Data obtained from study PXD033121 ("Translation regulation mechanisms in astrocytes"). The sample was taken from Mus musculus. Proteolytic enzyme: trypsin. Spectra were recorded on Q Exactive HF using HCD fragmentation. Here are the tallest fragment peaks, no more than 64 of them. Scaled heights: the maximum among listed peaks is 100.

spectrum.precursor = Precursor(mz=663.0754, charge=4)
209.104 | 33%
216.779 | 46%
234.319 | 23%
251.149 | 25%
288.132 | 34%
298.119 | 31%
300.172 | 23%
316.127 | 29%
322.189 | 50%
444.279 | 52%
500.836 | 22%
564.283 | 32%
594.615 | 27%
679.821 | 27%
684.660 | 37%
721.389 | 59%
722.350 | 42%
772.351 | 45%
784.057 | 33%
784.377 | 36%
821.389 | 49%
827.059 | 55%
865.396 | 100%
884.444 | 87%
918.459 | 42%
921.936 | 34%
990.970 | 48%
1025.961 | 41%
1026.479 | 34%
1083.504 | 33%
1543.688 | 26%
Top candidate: GLEWLAHIWWDDDKYYNP(ox)ALK
Match probability: 0.40
Alternatives: something unlisted 0.60
Explained peaks: {"y13++": 865.396, "y7+": 884.444, "y6+": 721.389, "y19+++": 827.059, "y4+": 444.279, "y12++": 772.351, "y16++": 1025.961, "y14++": 921.936, "int EW-CO": 288.132, "y18+++": 784.057, "int AH": 209.104, "y9++": 564.283, "int EW-H2O": 298.119, "int EW": 316.127, "y12+": 1543.688, "int HI": 251.149}